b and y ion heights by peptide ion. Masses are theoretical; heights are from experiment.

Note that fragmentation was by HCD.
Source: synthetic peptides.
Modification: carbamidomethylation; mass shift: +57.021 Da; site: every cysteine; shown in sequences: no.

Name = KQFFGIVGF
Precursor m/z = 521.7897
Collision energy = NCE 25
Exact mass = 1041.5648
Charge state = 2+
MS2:
166.086 | 584 "y1"
223.108 | 999 "y2"
257.161 | 17 "b2"
304.663 | 6 "b5(2+)"
322.176 | 188 "y3"
361.205 | 25 "b6(2+)"
404.229 | 40 "b3"
410.739 | 32 "b7(2+)"
435.260 | 5 "y4"
439.250 | 41 "b8(2+)"
492.282 | 23 "y5"
551.298 | 64 "b4"
608.319 | 115 "b5"
639.350 | 22 "y6"
721.403 | 772 "b6"
786.419 | 16 "y7"
820.472 | 957 "b7"
877.493 | 408 "b8"

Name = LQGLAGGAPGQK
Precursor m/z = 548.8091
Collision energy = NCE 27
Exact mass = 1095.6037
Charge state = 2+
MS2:
147.113 | 25 "y1"
242.150 | 832 "b2"
275.171 | 7 "y2"
299.171 | 428 "b3"
332.193 | 15 "y3"
343.185 | 14 "y8(2+)"
399.727 | 8 "y9(2+)"
412.255 | 146 "b4"
428.238 | 9 "y10(2+)"
429.246 | 357 "y4"
492.267 | 141 "y11(2+)"
500.283 | 34 "y5"
557.304 | 99 "y6"
597.336 | 7 "b7"
614.326 | 551 "y7"
668.373 | 36 "b8"
685.363 | 664 "y8"
765.425 | 1 "b9"
798.447 | 86 "y9"
822.447 | 1 "b10"
855.468 | 999 "y10"
950.505 | 8 "b11"
983.527 | 10 "y11"

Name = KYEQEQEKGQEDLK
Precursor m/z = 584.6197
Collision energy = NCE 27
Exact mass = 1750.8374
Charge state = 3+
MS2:
147.113 | 132 "y1"
260.197 | 783 "y2"
275.137 | 19 "b4(2+)"
292.166 | 39 "b2"
339.658 | 10 "b5(2+)"
345.177 | 2 "y6(2+)"
375.224 | 34 "y3"
403.688 | 5 "b6(2+)"
409.224 | 39 "y7(2+)"
421.208 | 28 "b3"
473.746 | 10 "y8(2+)"
504.266 | 15 "y4"
532.256 | 18 "b8(2+)"
537.775 | 36 "y9(2+)"
549.267 | 17 "b4"
560.767 | 16 "b9(2+)"
602.296 | 22 "y10(2+)"
624.796 | 31 "b10(2+)"
632.325 | 13 "y5"
666.326 | 69 "y11(2+)"
678.309 | 44 "b5"
689.346 | 163 "y6"
730.847 | 218 "y12(2+)"
746.831 | 999 "b12(2+)"
803.373 | 72 "b13(2+)"
806.368 | 31 "b6"
812.378 | 602 "y13(2+)"
817.441 | 31 "y7"
935.411 | 55 "b7"
946.484 | 19 "y8"
1063.505 | 17 "b8"
1074.543 | 5 "y9"
1120.527 | 4 "b9"
1203.585 | 5 "y10"

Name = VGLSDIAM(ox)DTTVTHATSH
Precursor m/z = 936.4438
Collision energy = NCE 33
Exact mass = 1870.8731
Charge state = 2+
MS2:
156.077 | 999 "y1"
157.097 | 125 "b2"
243.109 | 260 "y2"
270.181 | 204 "b3"
344.156 | 272 "y3"
357.213 | 104 "b4"
415.194 | 302 "y4"
472.240 | 474 "b5"
535.249 | 61 "y10(2+)"
552.253 | 445 "y5"
585.324 | 51 "b6"
653.300 | 456 "y6"
752.369 | 128 "y7"
815.393 | 52 "b16(2+)"
853.416 | 143 "y8"
954.464 | 158 "y9"
1069.491 | 186 "y10"
1216.526 | 82 "y11"
1287.563 | 138 "y12"

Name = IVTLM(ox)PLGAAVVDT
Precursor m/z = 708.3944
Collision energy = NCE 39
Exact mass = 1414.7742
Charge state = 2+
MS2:
120.066 | 758 "y1"
213.160 | 816 "b2"
235.092 | 999 "y2"
314.207 | 694 "b3"
334.161 | 89 "y3"
427.292 | 233 "b4"
504.266 | 23 "y5"
574.327 | 481 "b5"
671.380 | 129 "b6"
784.464 | 61 "b7"
841.485 | 245 "b8"
912.522 | 250 "b9"
983.559 | 173 "b10"

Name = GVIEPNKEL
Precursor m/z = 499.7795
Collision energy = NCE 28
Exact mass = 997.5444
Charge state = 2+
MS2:
132.102 | 98 "y1"
157.097 | 143 "b2"
261.145 | 13 "y2"
270.181 | 223 "b3"
300.671 | 88 "y5(2+)"
389.239 | 79 "y3"
399.224 | 65 "b4"
421.735 | 40 "y7(2+)"
471.269 | 11 "y8(2+)"
496.277 | 4 "b5"
503.282 | 31 "y4"
600.335 | 999 "y5"
610.320 | 5 "b6"
729.378 | 194 "y6"
738.414 | 18 "b7"
842.462 | 172 "y7"
867.457 | 140 "b8"

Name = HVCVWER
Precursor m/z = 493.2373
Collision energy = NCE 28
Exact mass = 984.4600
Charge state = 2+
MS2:
175.119 | 106 "y1"
237.135 | 477 "b2"
304.162 | 11 "y2"
397.165 | 17 "b3"
424.708 | 7 "y6(2+)"
490.241 | 49 "y3"
496.234 | 30 "b4"
589.309 | 90 "y4"
682.313 | 21 "b5"
749.340 | 999 "y5"
811.356 | 40 "b6"
848.408 | 450 "y6"

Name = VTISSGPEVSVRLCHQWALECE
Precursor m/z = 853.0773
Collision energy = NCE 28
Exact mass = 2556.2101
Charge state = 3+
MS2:
148.060 | 99 "y1"
201.123 | 999 "b2"
308.091 | 678 "y2"
314.207 | 37 "b3"
401.239 | 93 "b4"
437.134 | 167 "y3"
545.293 | 29 "b6"
550.218 | 121 "y4"
621.255 | 110 "y5"
771.388 | 31 "b8"
807.334 | 205 "y6"
811.920 | 29 "b15(2+)"
875.949 | 32 "b16(2+)"
893.922 | 82 "y14(2+)"
935.393 | 61 "y7"
968.989 | 243 "b17(2+)"
1004.507 | 60 "b18(2+)"
1006.969 | 375 "y16(2+)"
1035.480 | 415 "y17(2+)"
1072.452 | 83 "y8"
1078.996 | 448 "y18(2+)"
1122.512 | 928 "y19(2+)"
1125.570 | 34 "b20(2+)"
1179.054 | 423 "y20(2+)"
1229.578 | 117 "y21(2+)"
1232.482 | 40 "y9"
1501.667 | 64 "y11"
1687.768 | 94 "y13"
1786.836 | 31 "y14"